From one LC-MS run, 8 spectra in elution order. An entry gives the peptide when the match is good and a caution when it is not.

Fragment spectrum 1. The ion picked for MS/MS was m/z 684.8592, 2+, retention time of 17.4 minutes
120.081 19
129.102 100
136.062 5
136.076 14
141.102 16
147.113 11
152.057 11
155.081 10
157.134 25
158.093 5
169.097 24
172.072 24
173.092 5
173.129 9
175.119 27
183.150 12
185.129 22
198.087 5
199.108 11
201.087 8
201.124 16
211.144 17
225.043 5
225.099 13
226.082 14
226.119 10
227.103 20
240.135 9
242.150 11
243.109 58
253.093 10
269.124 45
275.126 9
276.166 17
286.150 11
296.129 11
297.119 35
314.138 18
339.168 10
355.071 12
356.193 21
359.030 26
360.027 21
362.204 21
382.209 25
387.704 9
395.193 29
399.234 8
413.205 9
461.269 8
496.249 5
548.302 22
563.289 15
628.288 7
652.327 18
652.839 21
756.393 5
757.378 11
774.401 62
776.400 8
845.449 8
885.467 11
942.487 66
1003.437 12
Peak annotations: 147.113: y1 +K; 362.204: y3 +TN; 461.269: y4 +V; 548.302: y5 +S; 774.401: y7 +PE; 387.704: y7^2; 942.487: y9 +PA; 185.129: b2 +LA; 356.193: b4 +NG; 129.102: y1-18; 756.393: y7-18; 757.378: y7-17; 339.168: b4-17; 157.134: a2; 226.119: internal GAP; 240.135: internal APA; 243.109: internal ANG; 395.193: internal PAPE; 413.205: internal PESV
Putative peptide: LANGAPAPESVTNK (confident, 99%)

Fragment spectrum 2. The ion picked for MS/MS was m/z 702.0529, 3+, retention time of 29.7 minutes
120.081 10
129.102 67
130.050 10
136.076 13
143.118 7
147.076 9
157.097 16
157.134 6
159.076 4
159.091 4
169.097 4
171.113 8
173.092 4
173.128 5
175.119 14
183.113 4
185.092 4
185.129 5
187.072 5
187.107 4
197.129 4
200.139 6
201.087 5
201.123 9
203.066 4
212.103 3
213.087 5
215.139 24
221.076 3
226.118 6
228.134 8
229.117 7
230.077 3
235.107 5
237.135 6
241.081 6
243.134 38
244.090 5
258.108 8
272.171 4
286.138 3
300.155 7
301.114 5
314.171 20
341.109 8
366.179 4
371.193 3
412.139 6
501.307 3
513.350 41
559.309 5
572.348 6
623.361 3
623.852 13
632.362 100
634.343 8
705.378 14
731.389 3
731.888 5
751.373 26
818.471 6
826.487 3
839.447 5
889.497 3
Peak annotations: 175.119: y1 +R; 513.350: y4 +KPL; 632.362: y11^2; 839.447: y15^2; 243.134: b2 +LE; 314.171: b3 +A; 623.361: y11-18^2; 623.852: y11-17^2; 215.139: a2; 300.155: internal AID; 371.193: internal AIDA
Putative peptide: LEAIDAIDPPSRPTDKPLR (leaning, 80%); or none of these (doubtful, 20%)

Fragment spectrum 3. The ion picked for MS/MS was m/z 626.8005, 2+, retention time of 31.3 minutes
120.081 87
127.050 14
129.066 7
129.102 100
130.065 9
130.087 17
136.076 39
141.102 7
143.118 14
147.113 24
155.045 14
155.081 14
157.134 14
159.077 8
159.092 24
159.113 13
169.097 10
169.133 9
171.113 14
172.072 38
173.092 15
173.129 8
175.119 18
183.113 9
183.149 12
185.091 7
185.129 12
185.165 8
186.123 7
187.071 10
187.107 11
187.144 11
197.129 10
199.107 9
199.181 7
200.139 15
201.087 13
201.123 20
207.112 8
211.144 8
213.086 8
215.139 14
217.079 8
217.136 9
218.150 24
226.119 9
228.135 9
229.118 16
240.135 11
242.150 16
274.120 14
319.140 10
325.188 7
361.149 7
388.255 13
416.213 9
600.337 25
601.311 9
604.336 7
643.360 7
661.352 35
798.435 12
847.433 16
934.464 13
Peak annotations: 147.113: y1 +K; 218.150: y2 +A; 388.255: y4 +GI; 604.336: y6 +SE; 661.352: y7 +G; 847.433: y8 +W; 934.464: y9 +S; 172.072: b2 +GN; 319.140: b3 +F; 129.102: y1-18; 130.087: y1-17; 200.139: y2-18; 201.123: y2-17; 155.045: b2-17; 242.150: internal GIA; 120.081: imm. F; 159.092: imm. W
Putative peptide: GNFSWGSEGIAK (confident, 99%)

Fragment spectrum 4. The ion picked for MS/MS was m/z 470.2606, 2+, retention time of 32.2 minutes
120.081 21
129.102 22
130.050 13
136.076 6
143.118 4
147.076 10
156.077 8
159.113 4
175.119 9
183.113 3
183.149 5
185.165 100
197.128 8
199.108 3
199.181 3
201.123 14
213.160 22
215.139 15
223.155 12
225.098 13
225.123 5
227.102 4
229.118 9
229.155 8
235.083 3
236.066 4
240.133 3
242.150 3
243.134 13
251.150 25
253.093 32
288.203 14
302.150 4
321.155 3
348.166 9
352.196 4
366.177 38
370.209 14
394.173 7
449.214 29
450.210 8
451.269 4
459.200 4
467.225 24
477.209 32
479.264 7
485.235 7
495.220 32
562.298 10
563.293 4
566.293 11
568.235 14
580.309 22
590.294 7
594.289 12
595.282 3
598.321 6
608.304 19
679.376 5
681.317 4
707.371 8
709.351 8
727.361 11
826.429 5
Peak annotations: 370.209: y3 +HLT; 485.235: y4 +D; 598.321: y5 +L; 727.361: y6 +E; 826.429: y7 +V; 213.160: b2 +IV; 707.371: b6; 215.139: y2-18; 352.196: y3-18; 467.225: y4-18; 580.309: y5-18; 709.351: y6-18; 185.165: a2; 679.376: a6; 366.177: internal LDH; 479.264: internal LDHL; 495.220: internal ELDH
Putative peptide: IVELDHLT (confident, 99%)

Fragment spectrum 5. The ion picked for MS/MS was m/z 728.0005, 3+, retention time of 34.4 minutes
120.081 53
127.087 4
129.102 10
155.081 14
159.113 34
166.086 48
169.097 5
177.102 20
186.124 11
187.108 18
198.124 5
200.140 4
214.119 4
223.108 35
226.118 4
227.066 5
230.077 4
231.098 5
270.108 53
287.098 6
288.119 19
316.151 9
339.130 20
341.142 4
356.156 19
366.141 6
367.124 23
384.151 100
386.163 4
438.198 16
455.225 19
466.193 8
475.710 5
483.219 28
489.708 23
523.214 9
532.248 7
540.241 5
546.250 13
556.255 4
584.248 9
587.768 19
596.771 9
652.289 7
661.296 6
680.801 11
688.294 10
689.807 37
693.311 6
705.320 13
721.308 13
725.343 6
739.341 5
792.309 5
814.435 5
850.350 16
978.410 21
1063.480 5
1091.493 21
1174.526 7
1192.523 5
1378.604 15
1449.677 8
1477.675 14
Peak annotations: 166.086: y1 +F; 223.108: y2 +G; 705.320: y7; 187.108: b2 +SV; 316.151: b3 +E; 584.248: b5 +MH; 721.308: b6 +H; 850.350: b7 +E; 978.410: b8 +Q; 489.708: b8^2; 1091.493: b9 +L; 546.250: b9^2; 596.771: b10^2 +T; 661.296: b11^2 +E; 1378.604: b12 +G; 689.807: b12^2; 1477.675: b13 +V; 739.341: b13^2; 688.294: y7-17; 169.097: b2-18; 1174.526: b10-18; 587.768: b10-18^2; 652.289: b11-18^2; 680.801: b12-18^2; 159.113: a2; 556.255: a5; 693.311: a6; 1449.677: a13; 127.087: internal PG-28; 155.081: internal PG; 186.124: internal NV-28; 214.119: internal NV; 230.077: internal DN; 231.098: internal TE; 270.108: internal PGD; 287.098: internal GDN; 288.119: internal TEG; 384.151: internal PGDN; 483.219: internal PGDNV; 540.241: internal PGDNVG; 120.081: imm. F
Putative peptide: SVEMHHEQLTEGVPGDNVGF (confident, 99%)

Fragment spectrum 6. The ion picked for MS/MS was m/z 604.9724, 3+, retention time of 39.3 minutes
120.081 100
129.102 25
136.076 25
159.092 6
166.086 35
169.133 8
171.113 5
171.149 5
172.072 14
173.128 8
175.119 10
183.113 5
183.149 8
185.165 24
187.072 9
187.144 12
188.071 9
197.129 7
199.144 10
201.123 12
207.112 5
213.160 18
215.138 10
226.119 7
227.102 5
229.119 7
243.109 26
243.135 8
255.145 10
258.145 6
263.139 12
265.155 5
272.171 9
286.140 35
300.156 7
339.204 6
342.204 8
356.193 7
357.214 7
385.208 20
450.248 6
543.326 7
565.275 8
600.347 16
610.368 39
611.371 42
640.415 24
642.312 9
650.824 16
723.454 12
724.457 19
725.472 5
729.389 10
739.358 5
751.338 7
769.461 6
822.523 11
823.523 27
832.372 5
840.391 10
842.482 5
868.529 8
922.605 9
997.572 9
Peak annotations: 166.086: y1 +F; 265.155: y2 +V; 172.072: b2 +NG; 243.109: b3 +A; 356.193: b4 +L; 650.824: b13^2; 642.312: b13-17^2; 120.081: imm. F
Putative peptide: NGALLHHTLGNGDFTVF (leaning, 80%); or none of these (doubtful, 20%)

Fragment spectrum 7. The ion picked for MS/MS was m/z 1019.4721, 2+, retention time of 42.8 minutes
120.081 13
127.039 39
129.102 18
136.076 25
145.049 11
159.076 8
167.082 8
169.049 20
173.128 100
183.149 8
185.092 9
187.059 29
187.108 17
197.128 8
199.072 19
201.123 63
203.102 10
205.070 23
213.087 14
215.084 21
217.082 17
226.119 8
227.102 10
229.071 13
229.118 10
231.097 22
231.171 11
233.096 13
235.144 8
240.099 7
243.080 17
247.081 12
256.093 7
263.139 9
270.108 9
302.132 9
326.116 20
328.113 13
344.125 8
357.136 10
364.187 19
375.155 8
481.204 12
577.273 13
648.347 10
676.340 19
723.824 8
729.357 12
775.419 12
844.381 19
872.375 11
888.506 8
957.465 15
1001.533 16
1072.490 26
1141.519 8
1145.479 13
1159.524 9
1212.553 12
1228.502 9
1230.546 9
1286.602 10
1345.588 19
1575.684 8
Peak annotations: 231.171: y2 +VL; 201.123: b2 +TV; 364.187: b3 +Y; 729.357: b6 +VEH; 844.381: b7 +D; 957.465: b8 +L; 1072.490: b9 +D; 1159.524: b10 +S; 1345.588: b12 +AD; 723.824: b13^2 +T; 1575.684: b14 +E; 1141.519: b10-18; 1212.553: b11-18; 173.128: a2; 481.204: internal VEHD; 136.076: imm. Y
Putative peptide: TVYVEHDLDSADTEMTVL (confident, 99%)

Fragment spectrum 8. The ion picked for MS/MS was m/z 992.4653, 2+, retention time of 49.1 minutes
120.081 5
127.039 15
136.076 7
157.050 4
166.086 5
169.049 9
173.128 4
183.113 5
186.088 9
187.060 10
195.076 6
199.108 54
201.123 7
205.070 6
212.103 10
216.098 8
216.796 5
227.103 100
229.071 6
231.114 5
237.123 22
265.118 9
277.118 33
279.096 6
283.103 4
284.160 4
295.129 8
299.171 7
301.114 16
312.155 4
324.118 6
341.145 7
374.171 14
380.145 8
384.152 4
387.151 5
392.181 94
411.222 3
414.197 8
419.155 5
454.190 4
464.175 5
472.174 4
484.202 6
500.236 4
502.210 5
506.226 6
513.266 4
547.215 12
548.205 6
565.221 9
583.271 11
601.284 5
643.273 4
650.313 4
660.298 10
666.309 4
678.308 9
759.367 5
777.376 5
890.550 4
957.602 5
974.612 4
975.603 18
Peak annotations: 166.086: y1 +F; 295.129: y2 +E; 392.181: y3 +P; 506.226: y4 +N; 265.118: b2 +TY; 380.145: b3 +D; 565.221: b5 +GQ; 678.308: b6 +I; 777.376: b7 +V; 277.118: y2-18; 374.171: y3-18; 419.155: b4-18; 547.215: b5-18; 660.298: b6-18; 759.367: b7-18; 237.123: a2; 650.313: a6; 299.171: internal GQI; 301.114: internal DGQ; 341.145: internal NPE; 387.151: internal VGDD; 414.197: internal DGQI; 464.175: internal YDGQ; 120.081: imm. F; 136.076: imm. Y
Putative peptide: TYDGQIVGDDLTVTNPEF (confident, 99%)

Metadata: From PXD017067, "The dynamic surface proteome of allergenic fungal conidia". The study profiles surface-exposed and secreted proteins of allergenic fungal conidia by trypsin shaving, comparing the Aspergillus fumigatus surface proteome across growth temperatures and germination stages, and extends the comparison to Alternaria alternata, Penicillium rubens and Cladosporium herbarum. Live conidia washed in ammonium bicarbonate, shaved with trypsin for 5 min, filtered and dried; secreted proteins purified by C4 SPE and digested. Nano-RSLC C18 reversed-phase, Q Exactive Plus/HF, positive mode, Top10 DDA with HCD. Sample details: organism: Alternaria alternata; material: resting conidia. For digestion, trypsin was used.